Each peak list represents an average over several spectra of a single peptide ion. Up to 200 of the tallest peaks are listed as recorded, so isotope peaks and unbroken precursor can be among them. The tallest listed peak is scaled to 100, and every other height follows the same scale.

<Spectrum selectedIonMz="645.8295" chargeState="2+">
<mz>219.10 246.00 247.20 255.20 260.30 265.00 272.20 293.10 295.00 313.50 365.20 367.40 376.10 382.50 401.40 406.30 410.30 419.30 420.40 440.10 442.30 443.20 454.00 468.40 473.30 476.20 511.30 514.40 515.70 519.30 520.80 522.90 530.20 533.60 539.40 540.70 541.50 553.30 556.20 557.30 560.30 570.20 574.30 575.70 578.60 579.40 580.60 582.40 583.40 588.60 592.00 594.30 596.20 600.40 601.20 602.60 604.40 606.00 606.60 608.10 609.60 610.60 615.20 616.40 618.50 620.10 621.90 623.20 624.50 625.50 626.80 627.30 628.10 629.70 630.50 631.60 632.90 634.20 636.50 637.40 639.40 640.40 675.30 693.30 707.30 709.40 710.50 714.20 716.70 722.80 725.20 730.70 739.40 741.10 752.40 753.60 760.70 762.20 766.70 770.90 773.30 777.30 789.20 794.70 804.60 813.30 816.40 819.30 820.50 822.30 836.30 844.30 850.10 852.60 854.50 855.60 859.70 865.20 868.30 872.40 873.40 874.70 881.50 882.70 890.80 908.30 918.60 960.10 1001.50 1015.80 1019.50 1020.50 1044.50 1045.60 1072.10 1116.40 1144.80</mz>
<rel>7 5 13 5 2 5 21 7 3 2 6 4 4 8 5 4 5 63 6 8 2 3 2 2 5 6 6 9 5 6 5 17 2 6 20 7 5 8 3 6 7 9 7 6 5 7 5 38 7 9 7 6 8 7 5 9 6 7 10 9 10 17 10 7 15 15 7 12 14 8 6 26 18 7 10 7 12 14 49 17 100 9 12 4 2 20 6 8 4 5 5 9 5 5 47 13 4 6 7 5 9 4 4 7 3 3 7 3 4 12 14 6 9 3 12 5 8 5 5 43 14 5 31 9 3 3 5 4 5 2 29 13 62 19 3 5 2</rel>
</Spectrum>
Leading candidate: VFYEIGYFPR
Conf.: confident
Runners-up: none close
Modified residues: none; Cleavages seen: 7 of 9; Protein: Meiotically up-regulated gene 190 protein (mug190, Q9USG8); Order not fixed by the main ion series: V1-F2, P9-R10
Fragment matches: y2 (272.20); y3 (419.30); y4 (582.40); y5 (639.40); y6 (752.40); y7 (881.50); y8 (1044.50); y8²⁺ (522.90); b2 (247.20); b3 (410.30); b4 (539.40); b6 (709.40); b7 (872.40); b8 (1019.50); y2-NH3 (255.20); b7-H2O (854.50); b8-H2O (1001.50); a2 (219.10); a4 (511.30); precursor-H2O²⁺ (636.50); y3 M+1 (420.40); y4 M+1 (583.40); y5 M+1 (640.40); b6 M+1 (710.50); y6 M+1 (753.60); b7-H2O M+1 (855.60); b7 M+1 (873.40); b8 M+1 (1020.50); y8 M+1 (1045.60)

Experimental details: The sample was prepared from Schizosaccharomyces pombe. Fragmentation mode: CID. The fragment scans are low resolution (about ±0.5 m/z).